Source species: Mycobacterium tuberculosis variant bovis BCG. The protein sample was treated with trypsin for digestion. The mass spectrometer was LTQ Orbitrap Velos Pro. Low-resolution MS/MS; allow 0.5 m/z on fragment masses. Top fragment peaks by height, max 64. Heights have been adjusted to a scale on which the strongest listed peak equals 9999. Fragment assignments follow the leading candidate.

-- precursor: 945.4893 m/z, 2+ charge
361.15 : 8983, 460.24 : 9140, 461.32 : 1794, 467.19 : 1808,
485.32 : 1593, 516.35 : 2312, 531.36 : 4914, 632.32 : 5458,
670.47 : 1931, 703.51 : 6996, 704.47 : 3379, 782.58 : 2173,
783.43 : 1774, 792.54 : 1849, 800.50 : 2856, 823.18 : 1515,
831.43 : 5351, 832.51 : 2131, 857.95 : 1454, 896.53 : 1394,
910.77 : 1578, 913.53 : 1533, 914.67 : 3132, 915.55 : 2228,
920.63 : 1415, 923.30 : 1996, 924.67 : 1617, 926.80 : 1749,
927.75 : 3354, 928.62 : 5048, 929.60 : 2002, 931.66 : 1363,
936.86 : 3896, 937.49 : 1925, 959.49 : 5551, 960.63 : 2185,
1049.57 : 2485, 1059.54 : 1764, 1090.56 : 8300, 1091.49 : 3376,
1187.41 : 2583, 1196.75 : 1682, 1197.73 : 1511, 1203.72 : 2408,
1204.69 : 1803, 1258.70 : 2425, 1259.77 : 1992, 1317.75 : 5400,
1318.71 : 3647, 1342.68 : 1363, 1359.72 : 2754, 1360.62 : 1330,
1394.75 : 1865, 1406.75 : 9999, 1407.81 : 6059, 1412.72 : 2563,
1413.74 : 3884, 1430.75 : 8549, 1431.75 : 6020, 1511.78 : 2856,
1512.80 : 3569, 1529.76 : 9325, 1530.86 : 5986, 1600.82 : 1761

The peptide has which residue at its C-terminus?
Arginine (R)

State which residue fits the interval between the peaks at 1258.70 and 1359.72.
Taking the difference yields 101.02, in agreement with threonine (T), residue mass 101.05.

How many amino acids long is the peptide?
18 residues.

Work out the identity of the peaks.
361.15 y(3), 460.24 y(4) or b(5), 531.36 y(5), 632.32 y(6), 670.47 b(7)-17, 703.51 y(7), 704.47 y(7) 13C, 782.58 b(8)-18, 800.50 b(8), 823.18 y(15)(2+), 831.43 y(8), 832.51 y(8) 13C, 913.53 b(9)-18, 936.86 precursor-18(2+), 959.49 y(9), 960.63 y(9) 13C, 1059.54 b(10), 1090.56 y(10), 1091.49 y(10) 13C, 1203.72 y(11), 1204.69 y(11) 13C, 1258.70 b(12), 1259.77 b(12) 13C, 1317.75 y(12), 1318.71 y(12) 13C, 1342.68 b(13)-17, 1359.72 b(13), 1360.62 b(13) 13C, 1412.72 b(14)-18 or y(13)-18, 1413.74 b(14)-17 or y(13)-17, 1430.75 y(13), 1431.75 y(13) 13C, 1511.78 b(15)-18, 1512.80 b(15)-17, 1529.76 b(15), 1530.86 b(15) 13C, 1600.82 b(16)

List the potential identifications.
SASTLLNLMQQATAVADR, 99%